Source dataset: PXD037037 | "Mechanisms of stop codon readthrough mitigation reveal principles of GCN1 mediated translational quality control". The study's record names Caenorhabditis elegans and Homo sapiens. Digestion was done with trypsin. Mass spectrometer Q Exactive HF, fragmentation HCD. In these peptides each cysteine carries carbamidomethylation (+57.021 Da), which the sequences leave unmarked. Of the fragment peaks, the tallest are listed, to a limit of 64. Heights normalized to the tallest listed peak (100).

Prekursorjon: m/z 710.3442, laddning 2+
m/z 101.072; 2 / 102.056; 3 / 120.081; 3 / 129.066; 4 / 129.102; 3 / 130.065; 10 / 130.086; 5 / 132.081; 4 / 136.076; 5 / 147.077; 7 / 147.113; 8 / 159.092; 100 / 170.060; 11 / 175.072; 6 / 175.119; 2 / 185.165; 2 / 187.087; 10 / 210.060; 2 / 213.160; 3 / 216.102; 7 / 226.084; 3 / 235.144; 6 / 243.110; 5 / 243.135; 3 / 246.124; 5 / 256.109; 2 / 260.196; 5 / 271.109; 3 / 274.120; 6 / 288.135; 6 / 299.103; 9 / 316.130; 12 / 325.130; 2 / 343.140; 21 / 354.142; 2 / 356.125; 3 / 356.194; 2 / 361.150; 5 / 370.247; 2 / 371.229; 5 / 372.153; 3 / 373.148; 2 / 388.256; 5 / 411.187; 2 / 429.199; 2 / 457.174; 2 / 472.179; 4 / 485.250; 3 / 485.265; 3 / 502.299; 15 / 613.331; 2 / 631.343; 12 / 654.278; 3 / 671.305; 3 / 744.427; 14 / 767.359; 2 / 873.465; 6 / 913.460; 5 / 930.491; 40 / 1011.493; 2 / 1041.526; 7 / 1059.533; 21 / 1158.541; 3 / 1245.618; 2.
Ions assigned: 147.11 is y1 +K, 260.20 is y2 +L, 388.26 is y3 +Q, 502.30 is y4 +N, 631.34 is y5 +E, 744.43 is y6 +L, 873.47 is y7 +E, 930.49 is y8 +G, 1059.53 is y9 +E, 1245.62 is y10 +W, 175.07 is b2 +SS, 361.15 is b3 +W, 129.10 is y1-H2O, 130.09 is y1-NH3, 370.25 is y3-H2O, 371.23 is y3-NH3, 613.33 is y5-H2O, 913.46 is y8-NH3, 1041.53 is y9-H2O, 343.14 is b3-H2O, 472.18 is b4-H2O, 147.08 is a2, 243.11 is internal-NQ, 243.14 is internal-EL, 246.12 is internal-SW-CO, 256.11 is internal-SW-H2O, 274.12 is internal-SW, 288.14 is internal-WE-CO, 316.13 is internal-WE, 354.14 is internal-ENQ-H2O, 356.19 is internal-NQL, 372.15 is internal-ENQ, 429.20 is internal-EGEL, 101.07 is immonium Q, 102.06 is immonium E, 159.09 is immonium W
First choice: SSWEGELENQLK, 99%
Modifications: none | Calculated mass: 1418.6678 Da | Precursor mass error: +4.3 ppm | Bonds covered: 10 of 11 | Residues whose order the peaks leave open: none